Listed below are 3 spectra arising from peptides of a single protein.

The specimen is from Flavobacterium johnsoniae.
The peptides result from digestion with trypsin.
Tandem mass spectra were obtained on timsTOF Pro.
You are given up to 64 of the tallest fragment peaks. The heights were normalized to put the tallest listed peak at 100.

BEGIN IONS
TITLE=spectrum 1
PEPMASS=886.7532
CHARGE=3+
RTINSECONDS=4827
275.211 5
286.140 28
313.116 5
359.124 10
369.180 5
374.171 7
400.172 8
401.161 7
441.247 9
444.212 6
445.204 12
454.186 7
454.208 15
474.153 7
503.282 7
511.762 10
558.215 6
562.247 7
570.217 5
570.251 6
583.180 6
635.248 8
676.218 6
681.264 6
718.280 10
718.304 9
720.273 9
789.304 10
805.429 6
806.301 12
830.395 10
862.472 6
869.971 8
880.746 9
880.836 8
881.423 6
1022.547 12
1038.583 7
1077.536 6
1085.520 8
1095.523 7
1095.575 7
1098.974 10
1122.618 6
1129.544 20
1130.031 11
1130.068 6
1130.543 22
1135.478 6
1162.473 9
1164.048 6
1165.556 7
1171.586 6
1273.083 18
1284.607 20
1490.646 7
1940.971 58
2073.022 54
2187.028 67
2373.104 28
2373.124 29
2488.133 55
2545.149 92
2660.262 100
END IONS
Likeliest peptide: LGDN[Deamidated]ADMAMIELVDFNELYNGGKK [confident]
Interpreted peaks: y2 275.211, y9 2+ 511.762, y11 1284.607, y17 1940.971, y19 2187.028, y20 2+ 1129.544, y21 2373.104, y22 2488.133, y23 2545.149, y23 2+ 1273.083, b3 286.140, b4 401.161, b7 718.280, b8 789.304, b11 1162.473, y19-NH3 2+ 1085.520, b5-H2O 454.186, precursor-H2O 3+ 880.746, internal MIE 374.171

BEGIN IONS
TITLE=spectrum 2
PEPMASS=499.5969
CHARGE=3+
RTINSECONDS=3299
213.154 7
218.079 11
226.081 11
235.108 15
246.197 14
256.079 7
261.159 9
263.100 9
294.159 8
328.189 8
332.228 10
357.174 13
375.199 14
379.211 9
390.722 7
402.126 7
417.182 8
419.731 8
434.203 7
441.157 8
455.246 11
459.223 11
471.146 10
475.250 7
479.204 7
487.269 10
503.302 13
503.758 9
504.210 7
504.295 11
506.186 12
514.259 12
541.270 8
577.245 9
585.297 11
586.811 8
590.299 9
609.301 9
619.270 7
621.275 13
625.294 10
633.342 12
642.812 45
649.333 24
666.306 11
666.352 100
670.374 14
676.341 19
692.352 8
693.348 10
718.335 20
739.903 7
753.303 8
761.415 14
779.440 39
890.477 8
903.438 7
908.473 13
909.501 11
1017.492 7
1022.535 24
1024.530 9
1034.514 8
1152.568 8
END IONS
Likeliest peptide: LVDFNELYNGGKK [confident]
Interpreted peaks: y3 332.228, y5 503.302, y6 666.352, y7 779.440, y8 908.473, y9 1022.535, y10 2+ 585.297, y11 2+ 642.812, y12 2+ 692.352, b3 328.189, b4 475.250, b6 718.335, y6-NH3 649.333, y8-H2O 890.477, y10-NH3 1152.568, internal DF-CO 235.108, internal DF 263.100, internal NEL 357.174, internal DFNE 506.186

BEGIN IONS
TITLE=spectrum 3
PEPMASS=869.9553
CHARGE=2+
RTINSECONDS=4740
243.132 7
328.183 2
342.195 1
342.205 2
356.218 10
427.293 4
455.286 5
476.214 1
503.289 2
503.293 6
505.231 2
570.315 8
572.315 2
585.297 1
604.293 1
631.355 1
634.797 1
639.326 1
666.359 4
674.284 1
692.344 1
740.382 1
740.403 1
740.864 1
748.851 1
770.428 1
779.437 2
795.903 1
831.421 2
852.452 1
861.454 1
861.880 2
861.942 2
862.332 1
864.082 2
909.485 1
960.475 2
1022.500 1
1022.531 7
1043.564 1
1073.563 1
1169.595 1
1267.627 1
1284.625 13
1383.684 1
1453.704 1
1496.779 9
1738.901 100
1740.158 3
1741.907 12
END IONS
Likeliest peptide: IELVDFNELYNGGKK [confident]
Interpreted peaks: y5 503.293, y6 666.359, y7 779.437, y9 1022.531, y10 1169.595, y10 2+ 585.297, y11 1284.625, y12 1383.684, y12 2+ 692.344, y13 1496.779, b2 243.132, b3 356.218, b4 455.286, b5 570.315, b7 831.421, b8 960.475, b9 1073.563, y13-NH3 2+ 740.382, a4 427.293, precursor-NH3 2+ 861.454, precursor 1738.901, internal ELV 342.205, internal VDFN 476.214

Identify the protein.
Large ribosomal subunit protein bL17 (rplQ, A5FN14).

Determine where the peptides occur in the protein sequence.
LGDNADMAMIELVDFNELYNGGKK (104-127), IELVDFNELYNGGKK (113-127), LVDFNELYNGGKK (115-127).

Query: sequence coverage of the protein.
Together they cover 24 out of 163 residues (15%).